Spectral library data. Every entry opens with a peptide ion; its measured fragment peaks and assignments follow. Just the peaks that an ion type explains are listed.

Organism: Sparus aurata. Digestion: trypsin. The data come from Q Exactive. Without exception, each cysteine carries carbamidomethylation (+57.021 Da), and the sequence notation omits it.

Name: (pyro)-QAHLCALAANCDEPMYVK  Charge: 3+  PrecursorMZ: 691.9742
(147.112, 484) [y1]
(186.087, 113) [internal-AN]
(229.100, 172) [internal-PM]
(246.180, 212) [y2]
(257.124, 110) [internal-AAN]
(320.134, 275) [b3]
(392.162, 203) [internal-PMY]
(405.224, 104) [a4]
(409.242, 176) [y3]
(433.218, 238) [b4]
(565.253, 106) [a5]
(593.248, 521) [b5]
(637.336, 563) [y5]
(664.285, 999) [b6]
(748.365, 139) [y6-18]
(749.373, 185) [a7]
(766.377, 167) [y6]
(777.368, 778) [b7]
(848.406, 594) [b8]
(881.404, 309) [y7]
(919.443, 115) [b9]
(1041.432, 177) [y8]
(1155.477, 113) [y9]
Confidence: strong

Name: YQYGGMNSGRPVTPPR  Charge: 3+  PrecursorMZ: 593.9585
(136.075, 878) [imm. Y]
(175.118, 66) [y1]
(264.133, 36) [a2]
(275.101, 110) [b2-17]
(278.112, 25) [internal-YGG]
(292.128, 225) [b2]
(325.185, 31) [y6-17^2+]
(352.196, 63) [y3-17]
(369.223, 64) [y3]
(483.775, 28) [y9^2+]
(540.796, 55) [y10^2+]
(606.317, 26) [y11^2+]
(634.827, 63) [y12^2+]
(663.337, 406) [y13^2+]
(666.390, 98) [y6]
(736.359, 30) [y14-17^2+]
(744.868, 999) [y14^2+]
(800.384, 169) [y15-17^2+]
(808.898, 55) [y15^2+]
Confidence: very strong

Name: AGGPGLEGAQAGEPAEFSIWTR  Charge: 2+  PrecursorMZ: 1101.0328
(155.081, 97) [internal-GP]
(175.118, 142) [y1]
(212.102, 100) [internal-GGP]
(268.165, 120) [internal-PGL]
(269.123, 89) [internal-GGPG]
(276.166, 84) [y2]
(340.162, 94) [b5]
(397.206, 88) [internal-PGLE]
(425.248, 217) [a6]
(453.244, 131) [b6]
(462.244, 202) [y3]
(477.230, 112) [internal-EFSI]
(554.291, 88) [a7]
(564.277, 110) [b7-18]
(582.286, 167) [b7]
(621.294, 90) [b8-18]
(662.359, 124) [y5]
(692.333, 96) [b9-18]
(710.344, 111) [b9]
(809.430, 191) [y6]
(838.400, 97) [b10]
(938.474, 83) [y7]
(1008.492, 140) [y19^2+]
(1095.496, 91) [b13]
(1106.558, 999) [y9]
(1235.607, 137) [y10]
(1292.622, 579) [y11]
(1363.660, 506) [y12]
(1474.693, 119) [y13-17]
(1491.715, 292) [y13]
(1562.752, 127) [y14]
(1619.775, 520) [y15]
Confidence: very strong

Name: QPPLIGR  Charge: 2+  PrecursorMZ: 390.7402
(70.066, 315) [imm. P]
(84.045, 143) [imm. Q-17]
(86.097, 999) [imm. L/I]
(101.071, 55) [a1]
(112.087, 34) [imm. R-17]
(175.118, 133) [y1]
(208.107, 75) [b2-18]
(209.091, 47) [b2-17]
(232.139, 47) [y2]
(345.223, 41) [y3]
(381.736, 29) [precursor-18^2+]
(555.359, 102) [y5]
Confidence: strong